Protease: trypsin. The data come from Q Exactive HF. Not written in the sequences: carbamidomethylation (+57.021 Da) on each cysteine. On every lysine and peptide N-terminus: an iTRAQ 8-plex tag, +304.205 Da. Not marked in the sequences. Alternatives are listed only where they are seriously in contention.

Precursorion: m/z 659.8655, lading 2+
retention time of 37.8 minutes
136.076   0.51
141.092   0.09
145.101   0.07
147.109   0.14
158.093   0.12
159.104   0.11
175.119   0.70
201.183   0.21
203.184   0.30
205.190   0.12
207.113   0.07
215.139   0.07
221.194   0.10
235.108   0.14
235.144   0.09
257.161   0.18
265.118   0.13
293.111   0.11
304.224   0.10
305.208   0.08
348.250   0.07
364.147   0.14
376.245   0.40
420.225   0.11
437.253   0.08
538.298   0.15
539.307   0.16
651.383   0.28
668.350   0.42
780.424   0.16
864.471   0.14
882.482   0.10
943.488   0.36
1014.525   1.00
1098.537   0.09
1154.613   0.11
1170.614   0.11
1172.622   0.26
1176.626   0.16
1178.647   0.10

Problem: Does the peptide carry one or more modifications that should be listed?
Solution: Nope.

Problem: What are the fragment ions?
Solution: 175.119 (y1), 437.253 (y3), 538.298 (y4), 651.383 (y5), 780.424 (y6), 943.488 (y7), 376.245 (b1), 539.307 (b2), 668.350 (b3), 882.482 (b5), 158.093 (y1-NH3), 257.161 (y2-NH3), 420.225 (y3-NH3), 864.471 (b5-H2O), 348.250 (a1), 215.139 (int IT), 265.118 (int TY), 293.111 (int YE), 136.076 (Y immonium)

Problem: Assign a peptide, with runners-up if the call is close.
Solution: AYEITYVR, probability 99%